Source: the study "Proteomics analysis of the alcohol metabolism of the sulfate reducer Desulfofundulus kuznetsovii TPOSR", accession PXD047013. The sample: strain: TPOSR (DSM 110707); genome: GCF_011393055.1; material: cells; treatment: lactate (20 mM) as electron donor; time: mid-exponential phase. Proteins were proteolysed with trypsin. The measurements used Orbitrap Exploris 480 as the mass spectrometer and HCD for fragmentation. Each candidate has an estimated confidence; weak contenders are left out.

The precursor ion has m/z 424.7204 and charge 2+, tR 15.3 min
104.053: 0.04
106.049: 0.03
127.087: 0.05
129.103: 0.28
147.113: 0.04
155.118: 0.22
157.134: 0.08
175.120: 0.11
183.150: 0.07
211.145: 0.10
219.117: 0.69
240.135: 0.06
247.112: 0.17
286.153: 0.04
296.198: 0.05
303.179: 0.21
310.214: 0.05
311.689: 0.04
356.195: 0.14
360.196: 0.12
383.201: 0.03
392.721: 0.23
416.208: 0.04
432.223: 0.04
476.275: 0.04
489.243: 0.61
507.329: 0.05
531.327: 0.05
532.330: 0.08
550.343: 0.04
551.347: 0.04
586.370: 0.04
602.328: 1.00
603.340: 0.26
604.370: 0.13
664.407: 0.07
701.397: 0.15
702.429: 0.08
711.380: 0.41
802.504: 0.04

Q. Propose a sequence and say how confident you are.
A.
  M[Oxidation]VLGEQR - very strong

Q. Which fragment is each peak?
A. 175.120 = y1, 303.179 = y2, 432.223 = y3, 489.243 = y4, 602.328 = y5, 701.397 = y6, 247.112 = b2, 360.196 = b3, 286.153 = y2-NH3, 296.198 = b3-CH4SO, 219.117 = a2, 392.721 = parent-CH4SO++, 416.208 = parent-NH3++, 104.053 = imm. M

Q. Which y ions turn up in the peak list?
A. y1, y2, y3, y4, y5 and y6.

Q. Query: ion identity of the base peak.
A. m/z 602.328 is assigned as y5, that is, the last 5 residues (LGEQR), charge 1+.

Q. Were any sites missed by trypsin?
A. The peptide contains none.